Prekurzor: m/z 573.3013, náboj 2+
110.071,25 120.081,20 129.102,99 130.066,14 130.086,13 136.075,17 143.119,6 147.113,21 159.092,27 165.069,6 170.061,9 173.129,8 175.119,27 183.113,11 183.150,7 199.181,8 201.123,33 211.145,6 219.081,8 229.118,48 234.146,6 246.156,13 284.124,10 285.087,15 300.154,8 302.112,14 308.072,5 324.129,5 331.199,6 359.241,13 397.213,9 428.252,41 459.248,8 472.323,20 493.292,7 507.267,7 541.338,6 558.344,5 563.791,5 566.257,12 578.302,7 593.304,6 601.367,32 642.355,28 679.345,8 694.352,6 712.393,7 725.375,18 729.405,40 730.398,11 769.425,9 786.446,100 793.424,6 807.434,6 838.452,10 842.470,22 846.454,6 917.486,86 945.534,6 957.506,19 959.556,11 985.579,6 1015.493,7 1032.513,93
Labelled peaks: y1 +R at 175.12; y2 +A at 246.16; y3 +L at 359.24; y4 +L at 472.32; y5 +E at 601.37; y7 +GQ at 786.45; y8 +M at 917.49; y8++ at 459.25; y9 +D at 1032.51; b2 +ID at 229.12; y6-NH3 at 712.39; y7-NH3 at 769.43; y9-NH3 at 1015.49; a2 at 201.12
Proposed peptides: {"IDMGQELLAR": 0.99}
Chemical formula: C48H84N14O16S
Precursor error: -2.6 ppm
Intensity explained: 42%
Bonds covered: 8 of 9
Species: Mus musculus
Cleavage: one end was not made by the enzyme
Order not shown by the fragments: G4-Q5

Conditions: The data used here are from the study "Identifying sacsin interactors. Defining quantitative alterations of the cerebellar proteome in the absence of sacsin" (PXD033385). The study's record names Homo sapiens and Mus musculus. The sample: strain: C57BL/6; material: cerebellum; genotype: Sacs knockout; extract: whole tissue lysate (8 M urea); method: Orbitrap Exploris 480. The enzyme used for digestion was trypsin. Fragment ions were generated by HCD.